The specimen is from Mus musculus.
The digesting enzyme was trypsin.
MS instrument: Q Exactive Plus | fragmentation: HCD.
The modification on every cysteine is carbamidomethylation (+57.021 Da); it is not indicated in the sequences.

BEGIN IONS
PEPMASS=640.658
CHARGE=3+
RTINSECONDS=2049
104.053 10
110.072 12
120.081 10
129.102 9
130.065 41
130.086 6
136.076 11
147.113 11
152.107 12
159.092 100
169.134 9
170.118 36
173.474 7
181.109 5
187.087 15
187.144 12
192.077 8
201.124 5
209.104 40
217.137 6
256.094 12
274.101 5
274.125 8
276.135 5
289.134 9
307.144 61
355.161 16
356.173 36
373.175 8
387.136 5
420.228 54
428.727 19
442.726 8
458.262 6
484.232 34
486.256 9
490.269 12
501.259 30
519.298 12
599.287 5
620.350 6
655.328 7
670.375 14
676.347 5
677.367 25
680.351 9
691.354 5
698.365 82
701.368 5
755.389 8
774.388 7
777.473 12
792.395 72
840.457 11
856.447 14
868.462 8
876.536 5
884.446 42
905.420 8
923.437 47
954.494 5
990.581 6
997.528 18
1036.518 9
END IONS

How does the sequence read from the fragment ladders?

In neutral form, the 3+ precursor at m/z 640.658 has a mass of 1918.952 Da.

y fragments, read from the C-terminus, starting with one water and one proton (19.018):
y1 147.113: +128.095 = K
y2 307.144: +160.031 = C(+57.02)
y3 420.228: +113.084 = L/I
y4 519.298: +99.070 = V
y5 620.350: +101.052 = T
y6 677.367: +57.017 = G
y7 792.395: +115.028 = D
y8 923.437: +131.042 = M
y9 1036.518: +113.081 = L/I
From the last y ion up to MH+: 883.44 = residues left unassigned

Stepping through the b ions from the N-terminus, beginning from a proton (1.007):
b2 209.104: +208.097 = a mass that would fit A + H
b3 356.173: +147.069 = F
b4 484.232: +128.059 = Q
b? 698.365: +214.133 = a mass that would fit L/I + T
b? 884.446: +186.081 = W
b? 997.528: +113.082 = L/I

These singly charged ions give only part of the sequence: (208.097 Da)FQ(214.133 Da)WLMDGTVLCK. I and L are not distinguished.

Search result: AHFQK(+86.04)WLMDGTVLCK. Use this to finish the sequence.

208.097 Da is AH, whose residues add up to 208.096.
214.133 Da is K(+86.04), whose residues add up to 214.132.
Its calculated mass is 1918.943 Da, and the precursor gives 1918.952.

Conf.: 90%
Explained peaks: 104.05 imm. M; 110.07 imm. H; 120.08 imm. F; 129.10 y1-H2O; 130.09 y1-NH3; 147.11 y1; 159.09 imm. W; 181.11 a2; 201.12 internal-TV; 209.10 b2; 274.13 internal-LC; 276.14 internal-FQ; 289.13 y2-H2O; 307.14 y2; 356.17 b3; 373.18 internal-DGTV; 420.23 y3; 442.73 b6 2+; 484.23 b4; 490.27 internal-FQK(+86.04); 519.30 y4; 620.35 y5; 676.35 internal-FQK(+86.04)W; 677.37 y6; 680.35 b5-H2O; 698.37 b5; 774.39 y7-H2O; 792.40 y7; 856.45 a6; 884.45 b6; 905.42 y8-H2O; 923.44 y8; 997.53 b7; 1036.52 y9